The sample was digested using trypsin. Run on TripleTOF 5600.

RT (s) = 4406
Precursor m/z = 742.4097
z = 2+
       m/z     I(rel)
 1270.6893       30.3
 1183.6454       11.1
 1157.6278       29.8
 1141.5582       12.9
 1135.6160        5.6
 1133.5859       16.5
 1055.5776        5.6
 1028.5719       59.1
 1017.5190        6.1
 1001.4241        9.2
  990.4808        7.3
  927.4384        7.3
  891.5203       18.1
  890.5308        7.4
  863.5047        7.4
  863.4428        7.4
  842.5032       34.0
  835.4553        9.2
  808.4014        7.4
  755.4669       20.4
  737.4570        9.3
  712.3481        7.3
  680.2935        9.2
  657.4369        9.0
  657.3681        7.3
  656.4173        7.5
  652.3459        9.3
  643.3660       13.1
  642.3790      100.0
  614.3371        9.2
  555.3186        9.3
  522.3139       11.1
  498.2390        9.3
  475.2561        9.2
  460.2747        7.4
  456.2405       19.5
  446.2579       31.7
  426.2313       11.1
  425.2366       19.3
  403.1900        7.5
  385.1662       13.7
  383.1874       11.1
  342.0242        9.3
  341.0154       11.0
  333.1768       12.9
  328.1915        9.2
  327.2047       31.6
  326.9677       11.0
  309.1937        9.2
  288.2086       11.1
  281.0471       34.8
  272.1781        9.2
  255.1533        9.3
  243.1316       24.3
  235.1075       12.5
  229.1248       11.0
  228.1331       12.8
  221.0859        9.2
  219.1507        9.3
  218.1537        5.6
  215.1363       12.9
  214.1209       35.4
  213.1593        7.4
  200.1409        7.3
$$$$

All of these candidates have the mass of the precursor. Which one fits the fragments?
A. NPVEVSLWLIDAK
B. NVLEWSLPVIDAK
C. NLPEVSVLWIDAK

B; NVLEWSLPVIDAK. The number of matched b and y ions is 3 for A, 12 for B and 4 for C.

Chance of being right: 0.99
Fragment matches:
200.1409 y(2)-H2O
213.1593 internal VL
214.1209 b(2)
218.1537 y(2)
243.1316 internal LE
309.1937 b(3)-H2O
327.2047 b(3)
333.1768 y(3)
425.2366 internal PVID
446.2579 y(4)
456.2405 b(4)
642.3790 y(6)
737.4570 y(7)-H2O
755.4669 y(7)
842.5032 y(8)
1028.5719 y(9)
1157.6278 y(10)
1270.6893 y(11)